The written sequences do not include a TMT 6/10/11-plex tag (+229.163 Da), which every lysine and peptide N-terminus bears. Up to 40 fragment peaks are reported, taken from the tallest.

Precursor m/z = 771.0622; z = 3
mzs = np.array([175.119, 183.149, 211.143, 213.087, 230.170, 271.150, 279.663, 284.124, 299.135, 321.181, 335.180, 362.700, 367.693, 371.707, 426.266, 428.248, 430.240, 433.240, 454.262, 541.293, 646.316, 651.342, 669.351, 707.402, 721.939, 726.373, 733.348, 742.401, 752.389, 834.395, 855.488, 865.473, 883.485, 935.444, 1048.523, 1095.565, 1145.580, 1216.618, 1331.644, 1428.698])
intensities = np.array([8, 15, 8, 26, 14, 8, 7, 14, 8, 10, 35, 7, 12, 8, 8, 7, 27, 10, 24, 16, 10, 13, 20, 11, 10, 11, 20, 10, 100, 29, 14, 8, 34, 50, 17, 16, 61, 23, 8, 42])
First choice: SHSQTLPDAPLTTSSEGPTR
Confidence in the match: 0.99
Runners-up: none
Precursor error: -0.3 ppm; Share of listed intensity explained: 87%; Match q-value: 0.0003; Measured neutral mass: 2310.165 Da
Peak annotations: 175.119 y1 | 430.240 y4 | 646.316 y6 | 733.348 y7 | 834.395 y8 | 935.444 y9 | 1048.523 y10 | 1145.580 y11 | 1216.618 y12 | 1331.644 y13 | 1428.698 y14 | 454.262 b2 | 541.293 b3 | 271.150 b3^2+ | 669.351 b4 | 335.180 b4^2+ | 883.485 b6 | 1095.565 b8 | 651.342 b4-H2O | 752.389 b5-H2O | 865.473 b6-H2O | 433.240 b6-H2O^2+ | 426.266 a2 | 855.488 a6 | 183.149 int(LP-CO) | 211.143 int(LP) | 213.087 int(PD) | 284.124 int(PDA) | 230.170 intact tag

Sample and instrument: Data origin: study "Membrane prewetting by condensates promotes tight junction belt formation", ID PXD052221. The sample was prepared from Canis lupus familiaris. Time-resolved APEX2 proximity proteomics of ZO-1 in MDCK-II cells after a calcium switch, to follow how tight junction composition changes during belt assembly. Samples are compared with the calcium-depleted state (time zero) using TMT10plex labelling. Experimental condition: strain: MDCK-II. The digest was prepared with trypsin. Instrument for these spectra: Orbitrap Fusion Lumos.